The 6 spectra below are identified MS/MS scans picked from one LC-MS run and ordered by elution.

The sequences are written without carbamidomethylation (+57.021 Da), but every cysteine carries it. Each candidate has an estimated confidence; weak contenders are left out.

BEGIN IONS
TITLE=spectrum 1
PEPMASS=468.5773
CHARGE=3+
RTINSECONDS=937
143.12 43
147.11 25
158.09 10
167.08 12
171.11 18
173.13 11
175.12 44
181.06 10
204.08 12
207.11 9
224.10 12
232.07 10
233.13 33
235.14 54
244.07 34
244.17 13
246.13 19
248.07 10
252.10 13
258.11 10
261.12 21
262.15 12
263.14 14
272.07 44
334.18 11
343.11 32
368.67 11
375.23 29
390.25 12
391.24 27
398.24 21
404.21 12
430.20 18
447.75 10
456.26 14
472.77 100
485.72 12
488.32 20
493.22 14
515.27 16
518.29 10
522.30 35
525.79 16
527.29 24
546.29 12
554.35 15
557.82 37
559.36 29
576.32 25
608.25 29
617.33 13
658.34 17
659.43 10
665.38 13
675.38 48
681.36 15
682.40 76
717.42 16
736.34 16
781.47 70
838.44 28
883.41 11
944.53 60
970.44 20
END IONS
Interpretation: ECAVYVQRPGPK
Match probability: 99%
Marked peaks: y1 = 147.11, y2 = 244.17, b2-H2O = 272.07, int AVY = 334.18, b3-H2O = 343.11, y7++ = 391.24, y4 = 398.24, y8++ = 472.77, y9++ = 522.30, y10++ = 557.82, y6-NH3 = 665.38, y6 = 682.40, y7 = 781.47, y8 = 944.53

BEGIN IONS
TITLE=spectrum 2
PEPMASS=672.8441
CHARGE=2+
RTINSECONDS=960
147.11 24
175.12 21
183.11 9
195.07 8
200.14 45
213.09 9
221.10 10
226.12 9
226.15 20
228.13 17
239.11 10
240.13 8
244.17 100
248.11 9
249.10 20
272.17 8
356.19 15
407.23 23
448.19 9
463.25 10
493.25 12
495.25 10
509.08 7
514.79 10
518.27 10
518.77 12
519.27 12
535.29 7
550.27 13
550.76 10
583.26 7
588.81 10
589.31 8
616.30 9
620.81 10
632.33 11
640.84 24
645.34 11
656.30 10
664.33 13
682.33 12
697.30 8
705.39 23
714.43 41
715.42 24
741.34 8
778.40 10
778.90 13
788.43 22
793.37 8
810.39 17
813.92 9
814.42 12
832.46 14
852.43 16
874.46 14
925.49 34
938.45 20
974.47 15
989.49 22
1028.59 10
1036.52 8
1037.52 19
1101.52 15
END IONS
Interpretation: NLQHM[Oxidation]GIQYPK
Match probability: 99%
Marked peaks: y1 = 147.11, a2 = 200.14, y2-H2O = 226.15, b2 = 228.13, y2 = 244.17, b3 = 356.19, y3 = 407.23, y8-CH4SO++ = 463.25, b4 = 493.25, y8++ = 495.25, y4 = 535.29, y9-NH3++ = 550.76, prec-CH4SO++ = 640.84, prec-NH3++ = 664.33, y6 = 705.39, y7-CH4SO = 788.43, b7-NH3 = 793.37, b7 = 810.39, y7 = 852.43, b8-CH4SO = 874.46, y8-CH4SO = 925.49, b8 = 938.45, y8 = 989.49, b9-CH4SO = 1037.52, b9 = 1101.52

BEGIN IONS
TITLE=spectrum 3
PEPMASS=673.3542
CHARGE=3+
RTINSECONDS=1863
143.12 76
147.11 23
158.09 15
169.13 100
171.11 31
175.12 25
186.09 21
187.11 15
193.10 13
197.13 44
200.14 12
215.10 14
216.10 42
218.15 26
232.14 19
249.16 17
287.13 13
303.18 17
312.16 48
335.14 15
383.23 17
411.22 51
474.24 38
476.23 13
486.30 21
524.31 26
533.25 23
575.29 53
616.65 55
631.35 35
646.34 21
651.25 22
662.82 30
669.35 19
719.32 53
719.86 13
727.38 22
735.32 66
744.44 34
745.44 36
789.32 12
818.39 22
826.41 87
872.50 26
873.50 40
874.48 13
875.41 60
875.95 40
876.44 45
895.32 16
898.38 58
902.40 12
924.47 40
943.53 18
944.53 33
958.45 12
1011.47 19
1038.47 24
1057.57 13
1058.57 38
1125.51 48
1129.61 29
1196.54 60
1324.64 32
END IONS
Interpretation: AVPVDVIKASYGVNEEEAK
Match probability: 99%
Marked peaks: a2 = 143.12, y1 = 147.11, b2 = 171.11, y2-H2O = 200.14, y2 = 218.15, int PVD = 312.16, int VPVD = 411.22, y4 = 476.23, int PVDVI = 524.31, y17+++ = 616.65, y12++ = 662.82, y6 = 719.32, y7 = 818.39, y15++ = 826.41, y8 = 875.41, y16++ = 875.95, y17++ = 924.47, y9 = 1038.47, y10 = 1125.51, y11 = 1196.54, y12 = 1324.64
Another precursor seems to contribute: TNANAQINTLAGR (2+), giving y1 = 175.12, b2 = 216.10, y2 = 232.14, b3 = 287.13, y3 = 303.18, y6 = 631.35, y7 = 744.44, y9 = 943.53, y10 = 1057.57

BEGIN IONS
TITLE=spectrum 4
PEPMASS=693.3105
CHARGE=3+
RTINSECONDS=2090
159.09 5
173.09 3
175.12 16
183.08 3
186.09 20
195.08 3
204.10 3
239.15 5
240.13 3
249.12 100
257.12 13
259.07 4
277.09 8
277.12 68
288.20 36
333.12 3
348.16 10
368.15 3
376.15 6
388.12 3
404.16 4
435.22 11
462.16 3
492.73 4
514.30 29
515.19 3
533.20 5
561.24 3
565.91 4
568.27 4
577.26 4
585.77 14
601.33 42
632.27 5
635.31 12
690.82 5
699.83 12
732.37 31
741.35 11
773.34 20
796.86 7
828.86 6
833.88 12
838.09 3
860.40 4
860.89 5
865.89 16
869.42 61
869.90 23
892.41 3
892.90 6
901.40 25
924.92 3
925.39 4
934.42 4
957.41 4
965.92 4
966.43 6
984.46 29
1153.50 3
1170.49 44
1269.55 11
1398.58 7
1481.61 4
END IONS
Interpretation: FEAGQM[Oxidation]EVWDHMSPELR
Match probability: 99%
Marked peaks: immonium W = 159.09, y1 = 175.12, a2 = 249.12, int AGQ = 257.12, int M[Oxidation]E-H2O = 259.07, int M[Oxidation]E = 277.09, b2 = 277.12, y2 = 288.20, int GQM[Oxidation] = 333.12, b3 = 348.16, int M[Oxidation]EV = 376.15, int AGQM[Oxidation] = 404.16, y7++ = 435.22, int GQM[Oxidation]E = 462.16, y8++ = 492.73, y4 = 514.30, y9-NH3++ = 577.26, y9++ = 585.77, y5 = 601.33, y10++ = 635.31, y11-H2O++ = 690.82, y11++ = 699.83, y6 = 732.37, y12-CH4SO++ = 741.35, y12++ = 773.34, y13-NH3++ = 828.86, y14-CH4SO++ = 833.88, y14++ = 865.89, y15-H2O++ = 892.41, y15-NH3++ = 892.90, y15++ = 901.40, y16-NH3++ = 957.41, y16++ = 965.92, y16++ isotope = 966.43, y8 = 984.46, y9-NH3 = 1153.50

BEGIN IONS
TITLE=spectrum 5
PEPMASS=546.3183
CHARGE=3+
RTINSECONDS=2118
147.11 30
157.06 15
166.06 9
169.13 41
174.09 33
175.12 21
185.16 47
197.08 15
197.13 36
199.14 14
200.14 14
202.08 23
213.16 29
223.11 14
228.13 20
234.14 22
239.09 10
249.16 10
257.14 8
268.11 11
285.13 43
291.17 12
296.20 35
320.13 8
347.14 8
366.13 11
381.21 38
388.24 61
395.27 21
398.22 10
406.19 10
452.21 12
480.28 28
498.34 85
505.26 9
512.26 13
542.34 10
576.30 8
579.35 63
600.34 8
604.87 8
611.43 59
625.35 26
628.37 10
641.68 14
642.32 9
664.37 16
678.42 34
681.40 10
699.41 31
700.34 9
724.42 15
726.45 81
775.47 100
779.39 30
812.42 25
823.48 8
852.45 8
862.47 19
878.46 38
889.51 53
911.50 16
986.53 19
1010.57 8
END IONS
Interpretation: AKEIVSAYPVVVFSK
Match probability: 99%
Marked peaks: y1 = 147.11, b2 = 200.14, y2 = 234.14, int PVV = 296.20, y3 = 381.21, y7++ = 388.24, int PVVV = 395.27, y4 = 480.28, int PVVVF = 542.34, y5 = 579.35, b6 = 628.37, y6 = 678.42, b7 = 699.41, y7 = 775.47, b8 = 862.47

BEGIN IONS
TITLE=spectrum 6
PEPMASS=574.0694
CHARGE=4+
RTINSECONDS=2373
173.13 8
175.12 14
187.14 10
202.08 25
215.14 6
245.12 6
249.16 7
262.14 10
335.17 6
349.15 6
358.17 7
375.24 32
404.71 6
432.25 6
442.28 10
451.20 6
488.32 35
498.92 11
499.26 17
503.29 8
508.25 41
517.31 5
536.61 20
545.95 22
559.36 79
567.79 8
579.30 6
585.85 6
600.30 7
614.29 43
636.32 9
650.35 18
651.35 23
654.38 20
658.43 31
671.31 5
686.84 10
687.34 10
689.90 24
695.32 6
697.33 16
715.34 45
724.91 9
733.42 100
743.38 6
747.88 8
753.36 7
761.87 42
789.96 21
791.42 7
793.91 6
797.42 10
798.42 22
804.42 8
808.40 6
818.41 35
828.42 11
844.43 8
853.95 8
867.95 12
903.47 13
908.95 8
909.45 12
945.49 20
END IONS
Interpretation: DRVQDTLSAHRNELVALLSR
Match probability: 99%
Marked peaks: y2-NH3 = 245.12, b6++ = 358.17, y3 = 375.24, y4 = 488.32, b4 = 499.26, b13+++ = 508.25, b14+++ = 545.95, y5 = 559.36, y10++ = 585.85, b5 = 614.29, y11++ = 654.38, y6 = 658.43, a6 = 687.34, y12++ = 689.90, b6-H2O = 697.33, b6 = 715.34, y13-NH3++ = 724.91, y13++ = 733.42, b13-NH3++ = 753.36, b13++ = 761.87, y14++ = 789.96, b14++ = 818.41, b7 = 828.42, b15++ = 867.95, b16++ = 903.47

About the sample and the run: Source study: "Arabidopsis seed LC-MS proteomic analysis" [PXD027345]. Sample species: Arabidopsis thaliana. The sample: strain: Columbia-0; material: germinating seeds; genotype: wild type; extract: total protein, chloroform/methanol precipitation, tryptic digest. Digestion was done with trypsin. The peptide ions were fragmented by HCD; the mass spectrometer was Q Exactive HF.